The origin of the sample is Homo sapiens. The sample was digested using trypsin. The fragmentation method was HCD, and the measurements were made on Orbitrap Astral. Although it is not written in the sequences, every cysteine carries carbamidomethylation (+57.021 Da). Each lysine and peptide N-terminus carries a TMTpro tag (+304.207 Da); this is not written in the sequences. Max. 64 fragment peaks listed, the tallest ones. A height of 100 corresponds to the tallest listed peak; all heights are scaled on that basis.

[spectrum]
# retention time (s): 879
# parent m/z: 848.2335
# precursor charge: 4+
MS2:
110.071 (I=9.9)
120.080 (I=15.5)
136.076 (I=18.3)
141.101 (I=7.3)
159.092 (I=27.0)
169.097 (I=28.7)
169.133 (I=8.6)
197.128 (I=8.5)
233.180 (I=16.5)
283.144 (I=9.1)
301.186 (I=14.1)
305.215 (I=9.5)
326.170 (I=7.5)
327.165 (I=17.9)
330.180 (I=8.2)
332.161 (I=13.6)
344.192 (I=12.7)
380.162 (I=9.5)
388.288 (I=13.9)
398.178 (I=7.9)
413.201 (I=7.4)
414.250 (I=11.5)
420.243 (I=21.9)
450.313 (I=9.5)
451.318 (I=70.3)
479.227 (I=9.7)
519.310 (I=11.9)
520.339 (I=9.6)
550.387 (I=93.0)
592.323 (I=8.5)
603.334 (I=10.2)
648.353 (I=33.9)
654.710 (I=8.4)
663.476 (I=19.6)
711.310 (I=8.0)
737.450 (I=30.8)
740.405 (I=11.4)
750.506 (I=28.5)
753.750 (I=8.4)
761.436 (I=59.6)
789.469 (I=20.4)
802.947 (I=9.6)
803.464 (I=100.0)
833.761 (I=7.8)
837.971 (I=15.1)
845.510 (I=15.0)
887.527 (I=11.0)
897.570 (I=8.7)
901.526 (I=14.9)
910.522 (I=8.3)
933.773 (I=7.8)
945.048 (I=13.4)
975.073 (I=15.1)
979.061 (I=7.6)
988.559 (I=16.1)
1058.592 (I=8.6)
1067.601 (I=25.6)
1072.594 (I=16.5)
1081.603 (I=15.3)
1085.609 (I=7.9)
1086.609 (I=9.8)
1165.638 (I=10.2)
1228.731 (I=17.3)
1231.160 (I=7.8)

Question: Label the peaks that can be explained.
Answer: 120.080 -> Imm-F | 136.076 -> Imm-Y | 141.101 -> int(PA-CO) | 159.092 -> Imm-W | 169.097 -> int(PA) | 169.133 -> int(PV-CO) | 197.128 -> int(PV) | 305.215 -> intact tag | 326.170 -> int(PLD) | 332.161 -> int(PAY) | 413.201 -> int(PLDS) | 420.243 -> b1 | 451.318 -> y1 | 479.227 -> int(PAYF) | 519.310 -> b2 | 520.339 -> int(SK) | 550.387 -> y2 | 648.353 -> b3 | 663.476 -> y3 | 750.506 -> y4 | 761.436 -> b4 | 803.464 -> b9^2 | 845.510 -> int(PLDSK) | 897.570 -> y5 | 901.526 -> b11^2 | 945.048 -> b12^2 | 988.559 -> b13^2 | 1072.594 -> b14-H2O^2 | 1081.603 -> b14^2 | 1086.609 -> b7 | 1165.638 -> b16^2 | 1228.731 -> y8

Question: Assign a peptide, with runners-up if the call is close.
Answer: DVEIPLDSKPVSSWPAYFSIVK - 99%